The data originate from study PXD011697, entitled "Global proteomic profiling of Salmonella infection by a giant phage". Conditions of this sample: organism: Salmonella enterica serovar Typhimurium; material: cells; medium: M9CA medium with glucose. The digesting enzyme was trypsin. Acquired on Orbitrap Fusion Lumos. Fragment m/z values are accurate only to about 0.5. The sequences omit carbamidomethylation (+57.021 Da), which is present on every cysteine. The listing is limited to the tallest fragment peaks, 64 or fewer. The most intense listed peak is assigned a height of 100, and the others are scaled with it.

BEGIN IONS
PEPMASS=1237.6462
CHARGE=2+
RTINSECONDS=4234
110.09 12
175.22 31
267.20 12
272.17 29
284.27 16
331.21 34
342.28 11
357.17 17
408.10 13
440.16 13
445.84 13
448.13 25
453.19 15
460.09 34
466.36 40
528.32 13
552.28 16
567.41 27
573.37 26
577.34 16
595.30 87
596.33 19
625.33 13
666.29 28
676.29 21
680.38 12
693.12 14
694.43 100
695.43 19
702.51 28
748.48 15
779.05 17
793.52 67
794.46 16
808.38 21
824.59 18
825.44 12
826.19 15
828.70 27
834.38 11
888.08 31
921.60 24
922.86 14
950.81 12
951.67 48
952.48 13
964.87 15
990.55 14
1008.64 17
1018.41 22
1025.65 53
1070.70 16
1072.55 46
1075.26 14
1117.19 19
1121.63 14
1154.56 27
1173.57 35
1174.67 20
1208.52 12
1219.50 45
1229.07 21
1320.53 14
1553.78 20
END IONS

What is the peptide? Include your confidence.
AAVSHEVVQSQALEHSVELELAK
Estimated probability: 0.99
Other candidates: none

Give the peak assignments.
* 110.09 = H immonium
* 331.21 = y3+
* 448.13 = b5-H2O+
* 460.09 = y4+
* 466.36 = b5+
* 567.41 = a6+
* 573.37 = y5+
* 577.34 = b6-H2O+
* 595.30 = b6+
* 596.33 = b6+ 13C
* 666.29 = a7+
* 676.29 = b7-H2O+
* 694.43 = b7+
* 695.43 = b7+ 13C
* 702.51 = y6+
* 793.52 = b8+
* 794.46 = b8+ 13C
* 921.60 = b9+
* 951.67 = b18++
* 990.55 = b10-H2O+
* 1008.64 = b10+
* 1025.65 = y9+
* 1072.55 = b20++
* 1117.19 = y20++
* 1154.56 = y10+
* 1553.78 = y14+

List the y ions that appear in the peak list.
y3, y4, y5, y6, y9, y10, y14 and y20.